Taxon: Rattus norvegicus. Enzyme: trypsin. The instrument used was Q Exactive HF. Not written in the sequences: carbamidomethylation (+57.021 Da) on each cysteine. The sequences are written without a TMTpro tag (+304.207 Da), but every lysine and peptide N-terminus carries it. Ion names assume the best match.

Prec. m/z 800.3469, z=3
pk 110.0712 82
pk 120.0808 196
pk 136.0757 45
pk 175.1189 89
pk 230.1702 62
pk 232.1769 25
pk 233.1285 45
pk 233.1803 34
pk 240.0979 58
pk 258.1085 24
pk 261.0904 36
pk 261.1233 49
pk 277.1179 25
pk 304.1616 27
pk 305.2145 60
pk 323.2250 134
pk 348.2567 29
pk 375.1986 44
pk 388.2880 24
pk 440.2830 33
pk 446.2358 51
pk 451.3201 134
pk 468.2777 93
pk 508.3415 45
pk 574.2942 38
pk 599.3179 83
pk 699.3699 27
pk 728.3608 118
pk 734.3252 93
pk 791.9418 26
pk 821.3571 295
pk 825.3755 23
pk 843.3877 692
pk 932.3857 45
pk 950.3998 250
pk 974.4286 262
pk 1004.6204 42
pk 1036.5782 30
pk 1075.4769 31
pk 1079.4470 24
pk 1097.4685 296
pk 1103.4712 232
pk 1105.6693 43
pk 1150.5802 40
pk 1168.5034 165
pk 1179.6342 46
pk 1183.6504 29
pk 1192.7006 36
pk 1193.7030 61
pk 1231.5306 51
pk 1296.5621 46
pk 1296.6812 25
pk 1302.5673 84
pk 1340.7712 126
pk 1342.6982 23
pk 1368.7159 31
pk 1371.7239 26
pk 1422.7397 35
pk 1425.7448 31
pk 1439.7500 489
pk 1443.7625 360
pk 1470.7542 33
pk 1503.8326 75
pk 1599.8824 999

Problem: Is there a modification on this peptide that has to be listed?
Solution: No modifications to list.

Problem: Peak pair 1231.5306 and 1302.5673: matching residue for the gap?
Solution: The residue matching the gap of 71.0367 is alanine (A), residue mass 71.0371.

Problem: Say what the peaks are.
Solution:
175.1189: y1 +R
304.1616: y2 +E
375.1986: y3 +A
446.2358: y4 +A
574.2942: y5 +Q
734.3252: y6 +C
821.3571: y7 +S
950.3998: y8 +E
1097.4685: y9 +F
1168.5034: y10 +A
1296.5621: y11 +Q
468.2777: b1 +Y
599.3179: b2 +M
728.3608: b3 +E
843.3877: b4 +D
974.4286: b5 +M
1103.4712: b6 +E
1231.5306: b7 +Q
1302.5673: b8 +A
932.3857: y8-H2O
825.3755: b4-H2O
440.2830: a1
1075.4769: a6
240.0979: EQ-H2O internal
258.1085: EQ internal
261.0904: ME internal
277.1179: FE internal
120.0808: immonium F
136.0757: immonium Y
305.2145: cleaved tag

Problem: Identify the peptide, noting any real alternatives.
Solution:
#1 YMEDMEQAFESCQAAER | confident, 99%

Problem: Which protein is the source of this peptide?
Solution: Protein kinase C and casein kinase substrate in neurons 3 (Pacsin3, A0A8I6AS02), residues 312 to 328.

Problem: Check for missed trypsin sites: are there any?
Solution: No site was missed.

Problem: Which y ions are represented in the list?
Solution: y1, y2, y3, y4, y5, y6, y7, y8, y9, y10 and y11.